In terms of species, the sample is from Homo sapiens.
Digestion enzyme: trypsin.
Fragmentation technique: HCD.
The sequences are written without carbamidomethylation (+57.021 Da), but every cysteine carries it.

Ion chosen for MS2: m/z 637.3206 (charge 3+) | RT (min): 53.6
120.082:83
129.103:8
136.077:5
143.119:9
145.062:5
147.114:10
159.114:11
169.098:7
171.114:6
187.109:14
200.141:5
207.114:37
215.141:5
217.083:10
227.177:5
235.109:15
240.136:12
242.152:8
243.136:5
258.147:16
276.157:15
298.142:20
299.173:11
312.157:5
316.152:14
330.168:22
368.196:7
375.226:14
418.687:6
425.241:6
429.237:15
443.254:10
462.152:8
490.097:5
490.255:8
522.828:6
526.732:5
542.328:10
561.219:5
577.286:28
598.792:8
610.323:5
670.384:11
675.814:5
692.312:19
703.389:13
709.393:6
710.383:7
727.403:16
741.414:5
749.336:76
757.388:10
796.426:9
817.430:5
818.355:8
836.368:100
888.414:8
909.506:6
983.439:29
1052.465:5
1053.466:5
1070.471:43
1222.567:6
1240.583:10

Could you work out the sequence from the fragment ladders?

The precursor m/z of 637.3206 at charge 3+ translates to a neutral mass of 1908.940 Da.

y series, read from the C-terminus, beginning at water plus a proton (19.018):
y1 147.114: +128.096 = K
y2 276.157: +129.043 = E
y3 375.226: +99.069 = V
y4 490.255: +115.029 = D
y5 577.286: +87.031 = S
y6 692.312: +115.026 = D
y7 749.336: +57.024 = G
y8 836.368: +87.032 = S
y9 983.439: +147.071 = F
y10 1070.471: +87.032 = S
y12 1240.583: +170.112 = a gap (could be A + V, or G + L/I, in either order)
Remaining mass between the last y ion and MH+: 669.36 = an unassigned stretch

b ladder, starting at 1.007 for a proton, read from the N-terminus:
b2 187.109: +186.102 = a gap (could be S + V, in either order)
b3 316.152: +129.043 = E
b4 429.237: +113.085 = L/I
b6 670.384: +241.147 = a gap (could be L/I + Q, in either order)
b7 727.403: +57.019 = G

Joining the ladders at b 727.403 and y 1070.471: 113.08 = L/I

What the steps support is <gap 186.102>EL<gap 241.147>GLSFSGDSDVEK; they leave the rest open. Any L could be I.

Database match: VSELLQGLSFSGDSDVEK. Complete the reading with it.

VS accounts for the 186.102 gap (calc. 186.100).
LQ accounts for the 241.147 gap (calc. 241.143).
Whole peptide: calculated 1908.932 Da, measured 1908.940.

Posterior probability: 0.99
Ions assigned: 120.08 = Imm-F; 129.10 = y1-18; 143.12 = GL-28 internal; 145.06 = SG internal; 147.11 = y1; 159.11 = a2; 169.10 = b2-18; 171.11 = GL internal; 187.11 = b2; 207.11 = SF-28 internal; 215.14 = EL-28 internal; 217.08 = SE internal; 227.18 = LL internal; 235.11 = SF internal; 242.15 = LQ internal; 243.14 = EL internal; 258.15 = y2-18; 276.16 = y2; 298.14 = b3-18; 299.17 = LQG internal; 312.16 = SEL-18 internal; 316.15 = b3; 330.17 = SEL internal; 375.23 = y3; 418.69 = y8^2; 429.24 = b4; 443.25 = SELL internal; 490.26 = y4; 526.73 = y10-18^2; 577.29 = y5; 670.38 = b6; 675.81 = y13-18^2; 692.31 = y6; 709.39 = b7-18; 710.38 = b7-17; 727.40 = b7; 749.34 = y7; 818.36 = y8-18; 836.37 = y8; 909.51 = b9-18; 983.44 = y9; 1052.47 = y10-18; 1053.47 = y10-18 iso1; 1070.47 = y10; 1222.57 = y12-18; 1240.58 = y12